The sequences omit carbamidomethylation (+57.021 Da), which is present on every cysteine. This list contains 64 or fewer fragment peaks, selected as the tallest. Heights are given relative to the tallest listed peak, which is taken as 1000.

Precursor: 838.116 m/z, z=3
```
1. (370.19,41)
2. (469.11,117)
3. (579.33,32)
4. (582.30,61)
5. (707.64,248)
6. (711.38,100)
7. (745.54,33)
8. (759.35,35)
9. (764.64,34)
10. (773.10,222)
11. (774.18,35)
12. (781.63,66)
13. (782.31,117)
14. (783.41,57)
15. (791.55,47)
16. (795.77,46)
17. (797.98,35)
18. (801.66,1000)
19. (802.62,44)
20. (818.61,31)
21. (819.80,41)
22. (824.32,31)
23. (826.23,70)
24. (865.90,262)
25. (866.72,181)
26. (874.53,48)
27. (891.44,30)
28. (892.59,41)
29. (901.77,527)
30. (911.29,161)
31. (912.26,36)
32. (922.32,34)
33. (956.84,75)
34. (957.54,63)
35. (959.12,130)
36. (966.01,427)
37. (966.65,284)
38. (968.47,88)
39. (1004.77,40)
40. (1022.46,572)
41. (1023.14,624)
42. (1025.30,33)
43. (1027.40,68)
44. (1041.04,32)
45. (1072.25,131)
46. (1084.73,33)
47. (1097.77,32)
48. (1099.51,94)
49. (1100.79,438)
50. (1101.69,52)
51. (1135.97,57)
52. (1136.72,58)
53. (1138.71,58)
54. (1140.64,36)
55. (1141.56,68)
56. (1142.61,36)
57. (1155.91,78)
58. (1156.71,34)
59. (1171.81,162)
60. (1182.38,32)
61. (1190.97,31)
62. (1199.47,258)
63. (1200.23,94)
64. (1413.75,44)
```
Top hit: VAAAGVLEAEGMPSGLLETINVDKK
Confidence: probable, 90%
Modifications: none | Formula: C109H186N28O37S | Calculated monoisotopic mass: 2511.3254 Da | Explained intensity: 61% | Cleavages seen: 11 of 24 | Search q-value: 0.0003 | Precursor neutral mass: 2511.326 Da | Residues the ladder does not order: V1-A2, P13-K25
Peak annotations: 801.66 (y15²⁺), 1022.46 (y19²⁺), 901.77 (y17²⁺), 1100.79 (y21²⁺), 966.01 (y18²⁺), 865.90 (y16²⁺), 707.64 (y13²⁺), 773.10 (y14²⁺), 1171.81 (y23²⁺), 911.29 (b10), 1072.25 (y20²⁺), 469.11 (b6), 782.31 (b9), 711.38 (b8), 1099.51 (b12), 968.47 (b11), 582.30 (b7), 783.41 (b9 13C), 1135.97 (y22²⁺), 1413.75 (y13), 370.19 (b5), 912.26 (b10 13C)

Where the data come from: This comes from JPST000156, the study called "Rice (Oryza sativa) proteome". Species: Oryza sativa. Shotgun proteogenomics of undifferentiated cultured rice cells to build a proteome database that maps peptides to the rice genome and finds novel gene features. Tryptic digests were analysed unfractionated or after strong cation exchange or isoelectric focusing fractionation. The sample: material: undifferentiated cultured cells; extract: tryptic digest. The digesting enzyme was trypsin. The data come from LTQ Orbitrap. Fragment masses are of low resolution, good to about 0.5 m/z.